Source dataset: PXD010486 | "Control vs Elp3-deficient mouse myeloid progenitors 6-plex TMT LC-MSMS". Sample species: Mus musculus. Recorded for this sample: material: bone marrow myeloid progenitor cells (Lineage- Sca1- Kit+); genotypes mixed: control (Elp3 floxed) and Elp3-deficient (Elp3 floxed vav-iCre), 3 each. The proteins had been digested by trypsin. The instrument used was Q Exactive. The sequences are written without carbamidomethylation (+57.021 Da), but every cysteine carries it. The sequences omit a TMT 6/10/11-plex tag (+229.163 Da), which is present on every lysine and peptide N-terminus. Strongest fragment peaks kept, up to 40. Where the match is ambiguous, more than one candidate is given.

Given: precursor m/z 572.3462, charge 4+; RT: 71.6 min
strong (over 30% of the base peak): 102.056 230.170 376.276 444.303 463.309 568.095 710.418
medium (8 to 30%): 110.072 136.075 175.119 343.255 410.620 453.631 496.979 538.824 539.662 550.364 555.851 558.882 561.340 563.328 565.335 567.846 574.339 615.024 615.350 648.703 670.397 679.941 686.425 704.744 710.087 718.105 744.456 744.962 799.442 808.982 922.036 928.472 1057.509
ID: LTPEEEEILNKKR [99%]
Mods: only the fixed ones
Formula: C93[13C]12H179N22[15N]3O30
Calculated mass: 2285.3563 Da
Precursor error: -0.3 ppm
Measured neutral mass: 2285.356 Da
Residues the ladder does not order: P3-E4, L9-K12
Explained peaks: 102.056 (imm E) | 175.119 (y1) | 230.170 (tag ion) | 343.255 (b1) | 410.620 (y6 3+) | 444.303 (b2) | 453.631 (y7 3+) | 539.662 (y9 3+) | 550.364 (y5-NH3 2+) | 558.882 (y5 2+) | 567.846 (p-H2O 4+) | 568.095 (p-NH3 4+) | 615.024 (y11 3+) | 648.703 (y12 3+) | 670.397 (b4) | 679.941 (y7 2+) | 704.744 (b12 3+) | 744.456 (y8 2+) | 744.962 (y8 2+ isotope) | 799.442 (b5) | 808.982 (y9 2+) | 922.036 (y11 2+) | 928.472 (b6) | 1057.509 (b7)